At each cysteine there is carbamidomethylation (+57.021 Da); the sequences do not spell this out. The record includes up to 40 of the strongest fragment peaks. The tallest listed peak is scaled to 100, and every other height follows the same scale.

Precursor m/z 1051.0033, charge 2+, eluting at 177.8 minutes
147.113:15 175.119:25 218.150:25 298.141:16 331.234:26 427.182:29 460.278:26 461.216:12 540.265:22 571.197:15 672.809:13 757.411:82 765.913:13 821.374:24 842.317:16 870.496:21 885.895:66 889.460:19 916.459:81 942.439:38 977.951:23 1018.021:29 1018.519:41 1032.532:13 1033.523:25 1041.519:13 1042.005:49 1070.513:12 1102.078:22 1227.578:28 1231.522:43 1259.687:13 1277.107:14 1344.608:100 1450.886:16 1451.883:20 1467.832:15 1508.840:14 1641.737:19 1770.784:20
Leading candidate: PGDGEDRDLFELPAEELAK
Probability: 99%
Also possible: none found
PTMs: none | Error: -4.3 ppm | Share of listed intensity explained: 70% | Bonds covered: 9 of 18 | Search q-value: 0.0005 | Observed mass: 2099.992 Da | Cleavage: one end was not made by the enzyme
Explained peaks: 1344.61 b12, 757.41 y7, 916.46 y16 2+, 885.90 b16 2+, 1042.01 prec-H2O 2+, 1231.52 b11, 942.44 b17 2+, 427.18 int PAEE, 460.28 y4, 331.23 y3, 218.15 y2, 821.37 b15 2+, 977.95 b18 2+, 540.27 int PAEEL, 870.50 y8, 1770.78 b16, 1641.74 b15, 298.14 int PAE, 147.11 y1, 571.20 b6, 765.91 y13 2+, 1259.69 y11, 672.81 b12 2+

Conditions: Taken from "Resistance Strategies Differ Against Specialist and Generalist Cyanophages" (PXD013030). Protease used: trypsin. Spectra from Q Exactive, fragmentation method HCD.